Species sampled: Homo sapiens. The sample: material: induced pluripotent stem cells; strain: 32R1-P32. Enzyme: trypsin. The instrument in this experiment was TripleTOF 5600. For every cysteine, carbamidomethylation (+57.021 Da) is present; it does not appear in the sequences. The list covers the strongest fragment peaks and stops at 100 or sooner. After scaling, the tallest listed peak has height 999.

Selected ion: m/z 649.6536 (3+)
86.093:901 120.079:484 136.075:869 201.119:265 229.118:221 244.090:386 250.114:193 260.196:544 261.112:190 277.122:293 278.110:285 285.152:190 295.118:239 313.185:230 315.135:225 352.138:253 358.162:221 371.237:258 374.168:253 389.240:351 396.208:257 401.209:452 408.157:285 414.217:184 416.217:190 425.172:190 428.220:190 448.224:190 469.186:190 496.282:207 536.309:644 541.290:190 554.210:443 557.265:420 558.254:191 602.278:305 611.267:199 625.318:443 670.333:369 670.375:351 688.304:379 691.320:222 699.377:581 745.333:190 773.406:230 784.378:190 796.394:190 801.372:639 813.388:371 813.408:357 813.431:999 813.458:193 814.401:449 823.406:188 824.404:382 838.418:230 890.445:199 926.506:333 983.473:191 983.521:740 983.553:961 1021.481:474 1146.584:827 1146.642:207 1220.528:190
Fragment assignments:
260.196 y2 +IK
389.240 y3 +E
536.309 y4 +F
699.377 y5 +Y
813.408 y6 +N
926.506 y7 +I
983.521 y8 +G
1146.584 y9 +Y
313.185 b3 +IAQ
428.220 b4 +D
541.290 b5 +L
670.333 b6 +E
801.372 b7 +M
1021.481 b9 +YG
796.394 y6-17
358.162 int(DLE)
120.079 Imm-F
136.075 Imm-Y
Possible sequences:
1. IAQDLEMYGINYFEIK	99%
PTMs: none | Formula: C90H135N19O27S | Mass error: -5.4 ppm | Bond coverage: 12 of 15 | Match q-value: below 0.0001 | Taxon: Homo sapiens | Measured neutral mass: 1945.939 Da | Residues whose order the peaks leave open: I1-Q3, I15-K16